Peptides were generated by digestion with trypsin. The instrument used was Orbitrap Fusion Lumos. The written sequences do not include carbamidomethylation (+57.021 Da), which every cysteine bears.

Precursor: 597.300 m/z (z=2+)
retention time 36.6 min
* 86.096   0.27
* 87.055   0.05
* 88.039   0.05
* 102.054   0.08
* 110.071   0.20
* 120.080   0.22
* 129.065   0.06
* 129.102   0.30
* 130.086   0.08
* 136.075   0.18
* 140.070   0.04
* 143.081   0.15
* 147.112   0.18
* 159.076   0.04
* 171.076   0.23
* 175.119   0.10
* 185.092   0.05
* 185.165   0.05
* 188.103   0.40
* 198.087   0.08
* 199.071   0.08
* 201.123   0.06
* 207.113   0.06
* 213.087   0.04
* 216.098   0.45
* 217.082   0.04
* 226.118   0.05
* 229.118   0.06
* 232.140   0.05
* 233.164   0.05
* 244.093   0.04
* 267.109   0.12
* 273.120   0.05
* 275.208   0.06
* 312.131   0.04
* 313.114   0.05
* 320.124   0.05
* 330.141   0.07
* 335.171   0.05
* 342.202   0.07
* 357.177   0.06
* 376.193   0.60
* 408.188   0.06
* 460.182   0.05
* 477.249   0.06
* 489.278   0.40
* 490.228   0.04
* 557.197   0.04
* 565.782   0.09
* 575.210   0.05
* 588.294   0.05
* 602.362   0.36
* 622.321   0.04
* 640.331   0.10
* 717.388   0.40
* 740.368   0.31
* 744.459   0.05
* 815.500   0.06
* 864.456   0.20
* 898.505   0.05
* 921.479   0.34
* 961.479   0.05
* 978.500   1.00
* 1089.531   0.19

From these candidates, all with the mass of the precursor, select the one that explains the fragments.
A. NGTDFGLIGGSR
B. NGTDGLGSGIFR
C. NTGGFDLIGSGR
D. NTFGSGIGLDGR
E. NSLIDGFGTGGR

C

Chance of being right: 99%
Interpreted peaks: 86.10 [immonium L/I], 87.06 [a1], 88.04 [immonium D], 120.08 [immonium F], 159.08 [TG internal], 175.12 [y1], 188.10 [a2], 198.09 [b2-H2O], 199.07 [b2-NH3], 201.12 [DL-CO internal], 216.10 [b2], 229.12 [DL internal], 232.14 [y2], 273.12 [b3], 312.13 [b4-H2O], 313.11 [b4-NH3], 320.12 [GFD internal], 330.14 [b4], 342.20 [DLI internal], 376.19 [y4], 460.18 [b5-NH3], 489.28 [y5], 575.21 [b6-NH3], 588.29 [precursor-H2O++], 602.36 [y6], 717.39 [y7], 864.46 [y8], 921.48 [y9], 961.48 [y10-NH3], 978.50 [y10]